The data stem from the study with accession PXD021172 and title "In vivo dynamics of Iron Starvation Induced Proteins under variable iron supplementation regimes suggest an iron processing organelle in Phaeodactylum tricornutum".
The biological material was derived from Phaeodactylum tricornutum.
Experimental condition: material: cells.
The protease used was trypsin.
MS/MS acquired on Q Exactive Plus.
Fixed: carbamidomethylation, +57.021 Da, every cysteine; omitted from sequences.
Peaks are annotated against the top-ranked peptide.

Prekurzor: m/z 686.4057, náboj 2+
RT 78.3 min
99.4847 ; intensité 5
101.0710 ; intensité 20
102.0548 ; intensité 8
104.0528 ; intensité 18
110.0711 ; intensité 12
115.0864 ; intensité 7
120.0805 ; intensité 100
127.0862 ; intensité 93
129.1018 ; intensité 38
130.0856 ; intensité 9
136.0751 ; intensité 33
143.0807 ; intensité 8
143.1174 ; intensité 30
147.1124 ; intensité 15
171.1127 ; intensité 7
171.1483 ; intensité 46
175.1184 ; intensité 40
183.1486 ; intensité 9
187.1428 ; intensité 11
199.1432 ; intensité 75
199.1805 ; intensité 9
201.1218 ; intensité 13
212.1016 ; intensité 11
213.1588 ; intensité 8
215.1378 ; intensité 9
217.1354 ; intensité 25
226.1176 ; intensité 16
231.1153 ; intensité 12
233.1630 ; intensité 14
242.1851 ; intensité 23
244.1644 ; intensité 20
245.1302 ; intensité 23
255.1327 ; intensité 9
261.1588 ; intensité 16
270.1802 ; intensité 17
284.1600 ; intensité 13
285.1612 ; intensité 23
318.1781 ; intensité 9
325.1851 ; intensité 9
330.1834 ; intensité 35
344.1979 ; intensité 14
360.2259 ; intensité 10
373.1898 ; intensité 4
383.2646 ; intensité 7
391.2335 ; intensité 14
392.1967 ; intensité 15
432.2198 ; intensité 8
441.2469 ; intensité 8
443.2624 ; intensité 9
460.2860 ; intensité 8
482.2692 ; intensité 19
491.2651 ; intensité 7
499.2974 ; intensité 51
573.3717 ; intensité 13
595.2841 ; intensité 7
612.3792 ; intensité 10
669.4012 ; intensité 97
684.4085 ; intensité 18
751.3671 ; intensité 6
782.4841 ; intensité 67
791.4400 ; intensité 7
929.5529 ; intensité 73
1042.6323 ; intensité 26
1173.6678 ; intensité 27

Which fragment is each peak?
175.1184 y1 +R; 499.2974 y4 +PNI; 612.3792 y5 +L; 669.4012 y6 +G; 782.4841 y7 +L; 929.5529 y8 +F; 1042.6323 y9 +L; 1173.6678 y10 +M; 199.1432 b2 +VV; 330.1834 b3 +M; 443.2624 b4 +L; 482.2692 y4-NH3; 171.1483 a2; 143.1174 int LG-CO; 171.1127 int LG; 212.1016 int PN; 217.1354 int ML-CO; 231.1153 int VM; 233.1630 int LF-CO; 245.1302 int ML; 261.1588 int LF; 318.1781 int FLG; 325.1851 int LPN; 344.1979 int VML; 392.1967 int MLF; 491.2651 int VMLF; 104.0528 immonium M; 120.0805 immonium F

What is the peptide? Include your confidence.
1. VVMLFLGLPNIR (0.90)

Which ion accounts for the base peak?
The ion immonium F accounts for m/z 120.0805: the immonium ion of phenylalanine.

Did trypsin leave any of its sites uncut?
No missed cleavages.

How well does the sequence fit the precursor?
Expected m/z 686.4127; deviation -10.2 ppm.

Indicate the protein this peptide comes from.
aspartate--tRNA ligase (PTTT1_LOCUS7921, A0A8J9TF93), residues 554 to 565.